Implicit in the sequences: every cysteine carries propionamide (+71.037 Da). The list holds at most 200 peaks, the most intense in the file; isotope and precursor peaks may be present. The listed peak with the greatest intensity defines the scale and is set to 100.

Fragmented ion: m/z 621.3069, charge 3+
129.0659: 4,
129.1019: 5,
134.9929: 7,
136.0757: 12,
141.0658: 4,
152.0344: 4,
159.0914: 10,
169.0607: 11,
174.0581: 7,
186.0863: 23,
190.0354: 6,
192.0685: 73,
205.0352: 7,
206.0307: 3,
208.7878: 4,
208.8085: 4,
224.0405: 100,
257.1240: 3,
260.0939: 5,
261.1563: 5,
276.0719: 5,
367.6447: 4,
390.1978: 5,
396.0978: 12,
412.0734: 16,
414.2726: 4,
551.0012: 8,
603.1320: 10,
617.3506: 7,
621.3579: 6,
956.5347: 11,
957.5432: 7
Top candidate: GQAGWEGGYPEIVKENK (confidence 0.90)
Calculated mass: 1860.9006 Da; Precursor mass error: -0.9 ppm; Intensity explained: 25%; Cleavages seen: 6 of 16; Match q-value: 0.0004; Protein match: RNA cytosine C(5)-methyltransferase NSUN2 (Nsun2, Q1HFZ0); Measured neutral mass: 1860.899 Da; Residues the ladder does not order: G1-Q2, G4-Y9, P10-I12, V13-K14, N16-K17
Labelled peaks:
ion	m/z
y1-H2O	129.10
imm(Y)	136.08
imm(W)	159.09
b2-NH3	169.06
b2	186.09
b3	257.12
y2	261.16
y3	390.20
y5	617.35
y8	956.53
y8 iso1	957.54

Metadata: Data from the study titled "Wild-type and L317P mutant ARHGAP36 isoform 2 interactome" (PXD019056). The sample under study is from Mus musculus. Conditions of this sample: strain: NIH-3T3; material: fibroblast cells; treatment: retroviral transduction of ARHGAP36-LAP; time: 24 hours after transduction; medium: DMEM with 10% calf serum; extract: LAP tandem affinity purification (anti-GFP and S-protein beads), on-bead digest. Proteolysis: trypsin.